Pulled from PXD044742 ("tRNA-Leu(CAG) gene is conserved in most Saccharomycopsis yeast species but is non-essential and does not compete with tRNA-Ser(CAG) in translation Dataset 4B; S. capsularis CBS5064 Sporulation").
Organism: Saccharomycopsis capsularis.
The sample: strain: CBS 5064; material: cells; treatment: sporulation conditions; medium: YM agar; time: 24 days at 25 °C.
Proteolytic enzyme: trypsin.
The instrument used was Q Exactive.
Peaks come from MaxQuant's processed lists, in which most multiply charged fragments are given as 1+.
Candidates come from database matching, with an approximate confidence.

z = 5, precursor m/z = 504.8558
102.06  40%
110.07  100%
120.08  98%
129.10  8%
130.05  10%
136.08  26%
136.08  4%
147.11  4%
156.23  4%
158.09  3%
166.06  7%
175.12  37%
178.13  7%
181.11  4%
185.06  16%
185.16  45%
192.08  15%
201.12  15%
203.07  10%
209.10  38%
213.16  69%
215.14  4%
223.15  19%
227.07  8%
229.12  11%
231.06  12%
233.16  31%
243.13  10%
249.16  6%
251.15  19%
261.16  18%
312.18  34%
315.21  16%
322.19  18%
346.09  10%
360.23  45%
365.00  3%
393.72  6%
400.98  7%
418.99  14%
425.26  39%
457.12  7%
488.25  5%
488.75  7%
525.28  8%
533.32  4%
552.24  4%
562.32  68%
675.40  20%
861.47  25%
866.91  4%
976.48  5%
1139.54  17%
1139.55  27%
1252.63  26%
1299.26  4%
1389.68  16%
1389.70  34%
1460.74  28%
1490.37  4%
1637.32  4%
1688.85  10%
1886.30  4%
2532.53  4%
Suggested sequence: VLFLEDDDIAHIYDGELHIHR (almost certain, 99%)
Theoretical neutral mass: 2519.2445 Da
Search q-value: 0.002
From protein: glutamine--fructose-6-phosphate transaminase (isomerizing) (DASC09_026500, A0AAV5QLC1)
Position in protein: 289-309
Assigned peaks:
ion	m/z
immonium E	102.06
immonium H	110.07
immonium F	120.08
immonium Y	136.08
y1-NH3	158.09
y1	175.12
int. AH-CO	181.11
a2	185.16
int. DI-CO	201.12
int. DD-CO	203.07
int. AH	209.10
b2	213.16
int. LE-CO	215.14
int. HI-CO	223.15
int. DI	229.12
int. DD	231.06
int. LF-CO	233.16
int. LE	243.13
int. HI	251.15
int. LF	261.16
y2	312.18
int. IAH	322.19
int. DDD	346.09
b3	360.23
y6-H2O(2+)	393.72
y3	425.26
y8(2+)	488.75
y13(3+)	525.28
y4	562.32
y5	675.40
y7	861.47
y8	976.48
y9	1139.55
y10	1252.63
y11	1389.70
y12	1460.74
y14	1688.85